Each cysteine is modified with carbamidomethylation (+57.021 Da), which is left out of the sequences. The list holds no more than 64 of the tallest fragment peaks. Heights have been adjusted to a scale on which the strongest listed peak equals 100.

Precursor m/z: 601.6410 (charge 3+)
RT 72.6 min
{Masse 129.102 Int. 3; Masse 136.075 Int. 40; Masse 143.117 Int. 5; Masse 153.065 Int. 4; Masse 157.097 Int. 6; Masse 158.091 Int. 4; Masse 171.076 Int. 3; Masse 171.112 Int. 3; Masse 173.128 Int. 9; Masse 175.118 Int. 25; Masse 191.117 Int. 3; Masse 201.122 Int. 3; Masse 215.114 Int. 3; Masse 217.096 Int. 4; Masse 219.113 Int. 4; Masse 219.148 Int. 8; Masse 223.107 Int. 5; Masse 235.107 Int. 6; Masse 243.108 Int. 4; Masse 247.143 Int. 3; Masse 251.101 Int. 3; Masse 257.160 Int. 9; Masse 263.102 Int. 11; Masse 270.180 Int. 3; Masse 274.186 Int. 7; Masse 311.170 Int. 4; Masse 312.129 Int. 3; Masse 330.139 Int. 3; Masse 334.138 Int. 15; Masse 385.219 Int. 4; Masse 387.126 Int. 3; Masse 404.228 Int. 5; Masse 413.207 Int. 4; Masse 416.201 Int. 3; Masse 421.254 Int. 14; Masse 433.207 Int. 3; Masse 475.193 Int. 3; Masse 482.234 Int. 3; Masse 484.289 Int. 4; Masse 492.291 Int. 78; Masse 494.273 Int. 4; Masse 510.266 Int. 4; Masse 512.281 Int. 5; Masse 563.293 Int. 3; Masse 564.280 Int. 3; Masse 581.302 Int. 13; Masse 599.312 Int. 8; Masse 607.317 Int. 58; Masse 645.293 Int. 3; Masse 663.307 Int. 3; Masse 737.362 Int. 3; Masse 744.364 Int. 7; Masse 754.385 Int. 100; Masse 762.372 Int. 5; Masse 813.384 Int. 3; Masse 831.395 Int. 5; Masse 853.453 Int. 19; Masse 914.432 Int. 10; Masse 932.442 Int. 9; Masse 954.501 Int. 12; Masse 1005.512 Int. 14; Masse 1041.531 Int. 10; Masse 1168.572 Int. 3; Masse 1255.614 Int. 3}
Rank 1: VGLGGGASYSTVFDAFVR
Estimated confidence: 0.99
Modifications: none | Chemical formula: C82H123N21O25 | Calculated mass: 1801.8999 Da | Precursor error: +0.7 ppm | Share of listed intensity explained: 86% | Bonds covered: 13 of 17 | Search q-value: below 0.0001 | Protein: Iron starvation induced protein (ISIP2A, B7FYL2) | Residues: 436-453 | Measured neutral mass: 1801.901 Da | Stretches of unproven order: V1-G2, G4-A7
Peak annotations:
{Masse 129.102 Int. 3 <a2+>; Masse 136.075 Int. 40 <imm(Y)>; Masse 143.117 Int. 5 <GL-CO internal>; Masse 153.065 Int. 4 <unknown>; Masse 157.097 Int. 6 <b2+>; Masse 158.091 Int. 4 <y1-NH3+>; Masse 171.076 Int. 3 <unknown>; Masse 171.112 Int. 3 <GL internal>; Masse 173.128 Int. 9 <TV-CO internal>; Masse 175.118 Int. 25 <y1+>; Masse 191.117 Int. 3 <AF-CO internal>; Masse 201.122 Int. 3 <TV internal>; Masse 215.114 Int. 3 <unknown>; Masse 217.096 Int. 4 <unknown>; Masse 219.113 Int. 4 <AF internal>; Masse 219.148 Int. 8 <VF-CO internal>; Masse 223.107 Int. 5 <SY-CO internal>; Masse 235.107 Int. 6 <FD-CO internal>; Masse 243.108 Int. 4 <GGGA internal>; Masse 247.143 Int. 3 <VF internal>; Masse 251.101 Int. 3 <SY internal>; Masse 257.160 Int. 9 <y2-NH3+>; Masse 263.102 Int. 11 <FD internal>; Masse 270.180 Int. 3 <b3+>; Masse 274.186 Int. 7 <y2+>; Masse 311.170 Int. 4 <unknown>; Masse 312.129 Int. 3 <unknown>; Masse 330.139 Int. 3 <unknown>; Masse 334.138 Int. 15 <FDA internal>; Masse 385.219 Int. 4 <unknown>; Masse 387.126 Int. 3 <unknown>; Masse 404.228 Int. 5 <y3-NH3+>; Masse 413.207 Int. 4 <unknown>; Masse 416.201 Int. 3 <unknown>; Masse 421.254 Int. 14 <y3+>; Masse 433.207 Int. 3 <VFDA internal>; Masse 475.193 Int. 3 <unknown>; Masse 482.234 Int. 3 <unknown>; Masse 484.289 Int. 4 <a7+>; Masse 492.291 Int. 78 <y4+>; Masse 494.273 Int. 4 <b7-H2O+>; Masse 510.266 Int. 4 <unknown>; Masse 512.281 Int. 5 <b7+>; Masse 563.293 Int. 3 <unknown>; Masse 564.280 Int. 3 <unknown>; Masse 581.302 Int. 13 <b8-H2O+>; Masse 599.312 Int. 8 <b8+>; Masse 607.317 Int. 58 <y5+>; Masse 645.293 Int. 3 <unknown>; Masse 663.307 Int. 3 <unknown>; Masse 737.362 Int. 3 <y6-NH3+>; Masse 744.364 Int. 7 <b9-H2O+>; Masse 754.385 Int. 100 <y6+>; Masse 762.372 Int. 5 <b9+>; Masse 813.384 Int. 3 <unknown>; Masse 831.395 Int. 5 <b10-H2O+>; Masse 853.453 Int. 19 <y7+>; Masse 914.432 Int. 10 <unknown>; Masse 932.442 Int. 9 <b11-H2O+>; Masse 954.501 Int. 12 <y8+>; Masse 1005.512 Int. 14 <unknown>; Masse 1041.531 Int. 10 <y9+>; Masse 1168.572 Int. 3 <unknown>; Masse 1255.614 Int. 3 <unknown>}

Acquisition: Biological source: Phaeodactylum tricornutum. Sample conditions: material: cells. The peptides come from proteins digested with trypsin. Recorded on Q Exactive Plus.